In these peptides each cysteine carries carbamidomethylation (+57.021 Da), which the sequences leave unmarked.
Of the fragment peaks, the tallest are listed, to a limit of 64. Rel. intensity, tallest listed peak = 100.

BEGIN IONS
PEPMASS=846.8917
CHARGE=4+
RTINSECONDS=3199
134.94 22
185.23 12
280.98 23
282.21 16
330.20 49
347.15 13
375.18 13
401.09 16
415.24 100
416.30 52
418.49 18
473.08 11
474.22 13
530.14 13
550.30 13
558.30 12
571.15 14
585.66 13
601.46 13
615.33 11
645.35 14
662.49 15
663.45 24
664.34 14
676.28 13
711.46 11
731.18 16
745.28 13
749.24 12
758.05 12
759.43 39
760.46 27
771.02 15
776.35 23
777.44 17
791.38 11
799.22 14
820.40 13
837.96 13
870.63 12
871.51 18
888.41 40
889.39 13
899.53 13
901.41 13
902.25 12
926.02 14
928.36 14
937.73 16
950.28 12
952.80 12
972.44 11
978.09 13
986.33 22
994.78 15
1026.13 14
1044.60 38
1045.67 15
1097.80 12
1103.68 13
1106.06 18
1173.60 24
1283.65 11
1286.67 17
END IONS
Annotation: 347.15 -> y3, 662.49 -> y6, 759.43 -> y7, 888.41 -> y8, 1044.60 -> y10, 1173.60 -> y11, 1286.67 -> y12, 550.30 -> b5, 663.45 -> b6, 776.35 -> b7, 1103.68 -> b10, 330.20 -> y3-NH3, 645.35 -> b6-H2O or y6-NH3, 837.96 -> b15-H2O^2 or y15-H2O^2, 889.39 -> y8 M+1, 1045.67 -> y10 M+1
Proposed sequence: AAMM(ox)ELIVDLDDEVMENYLEGVEPDEATVK
Confidence: 0.55
Runners-up: AAM(ox)MELIVDLDDEVMENYLEGVEPDEATVK (confidence 0.35)
The site of the modification is ambiguous.
Precursor neutral mass: 3383.538 Da

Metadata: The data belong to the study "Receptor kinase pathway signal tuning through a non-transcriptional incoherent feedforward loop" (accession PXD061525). The analysed material came from Arabidopsis thaliana. Sample conditions: treatment: CLE45 peptide; material: roots; dose: 20 nM; time: 3 h treatment; extract: anti-GFP immunoprecipitate, gel lane 15-250 kDa. Protease used: trypsin. The spectra were recorded on Orbitrap Fusion. The fragment scans are low resolution (about ±0.5 m/z).